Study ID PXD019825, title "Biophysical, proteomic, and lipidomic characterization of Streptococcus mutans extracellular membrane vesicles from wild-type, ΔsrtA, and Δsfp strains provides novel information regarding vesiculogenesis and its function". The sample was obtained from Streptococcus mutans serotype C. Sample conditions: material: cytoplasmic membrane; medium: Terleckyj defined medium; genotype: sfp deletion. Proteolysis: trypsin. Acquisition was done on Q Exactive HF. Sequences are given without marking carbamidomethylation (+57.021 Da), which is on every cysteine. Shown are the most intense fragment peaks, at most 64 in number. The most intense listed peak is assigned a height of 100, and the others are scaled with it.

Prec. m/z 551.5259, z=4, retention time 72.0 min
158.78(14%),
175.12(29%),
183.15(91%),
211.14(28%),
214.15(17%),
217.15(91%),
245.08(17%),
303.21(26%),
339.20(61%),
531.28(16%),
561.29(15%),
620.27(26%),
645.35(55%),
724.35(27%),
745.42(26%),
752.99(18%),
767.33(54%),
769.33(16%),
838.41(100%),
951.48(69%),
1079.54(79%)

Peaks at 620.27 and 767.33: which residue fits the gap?
gap=147.06; residue=phenylalanine (F); residue mass=147.07

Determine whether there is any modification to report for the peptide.
None to report.

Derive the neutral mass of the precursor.
By the relation M = (m/z − 1.00728) × 4, M is 2202.074 Da.

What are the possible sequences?
#1 KMSTGDFFPLQINYEEKR (very high)

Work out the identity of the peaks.
175.12 y1, 183.15 PL-CO internal, 211.14 PL internal, 303.21 y2, 339.20 PLQ internal, 531.28 y8-H2O++, 561.29 y4, 620.27 b6, 645.35 y10++, 724.35 y5, 767.33 b7, 838.41 y6, 951.48 y7, 1079.54 y8

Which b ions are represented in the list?
b6 and b7.

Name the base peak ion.
m/z 838.41 is due to y6, that is, the last 6 residues (NYEEKR), charge 1+.

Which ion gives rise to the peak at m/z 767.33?
m/z 767.33 is assigned as b7, that is, the first 7 residues (KMSTGDF), charge 1+.

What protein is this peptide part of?
Polyribonucleotide nucleotidyltransferase (pnp, Q8DWB2), residues 48 to 65.